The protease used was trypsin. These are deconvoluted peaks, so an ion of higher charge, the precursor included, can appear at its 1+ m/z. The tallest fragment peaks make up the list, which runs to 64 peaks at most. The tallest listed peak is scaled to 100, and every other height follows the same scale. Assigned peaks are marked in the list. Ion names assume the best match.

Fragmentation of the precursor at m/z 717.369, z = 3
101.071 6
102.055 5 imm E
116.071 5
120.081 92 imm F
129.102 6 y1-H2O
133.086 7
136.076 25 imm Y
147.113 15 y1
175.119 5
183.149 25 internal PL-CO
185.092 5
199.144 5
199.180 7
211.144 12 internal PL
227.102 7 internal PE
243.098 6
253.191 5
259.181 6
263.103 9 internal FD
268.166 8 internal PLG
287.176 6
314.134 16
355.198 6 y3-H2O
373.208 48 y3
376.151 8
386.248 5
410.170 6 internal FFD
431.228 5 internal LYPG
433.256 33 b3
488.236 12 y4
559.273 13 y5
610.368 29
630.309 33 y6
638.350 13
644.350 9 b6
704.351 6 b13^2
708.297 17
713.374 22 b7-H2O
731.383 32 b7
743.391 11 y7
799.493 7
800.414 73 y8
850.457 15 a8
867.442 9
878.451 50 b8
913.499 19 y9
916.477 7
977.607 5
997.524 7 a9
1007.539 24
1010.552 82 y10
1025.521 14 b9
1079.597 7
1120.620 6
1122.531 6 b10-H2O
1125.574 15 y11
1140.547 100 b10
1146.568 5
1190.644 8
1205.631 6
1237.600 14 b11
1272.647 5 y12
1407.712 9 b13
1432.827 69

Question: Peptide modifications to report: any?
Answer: The answer is no.

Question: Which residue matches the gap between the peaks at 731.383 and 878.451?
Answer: It works out to 147.068, which fits phenylalanine (F) (residue mass 147.068).

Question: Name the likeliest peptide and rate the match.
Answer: RLYPGGSFFDPLGLAADPEK (confidence 0.99)

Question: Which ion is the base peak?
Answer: m/z: 1140.547 | Ion: b10 | Description: the first 10 residues (RLYPGGSFFD), charge 1+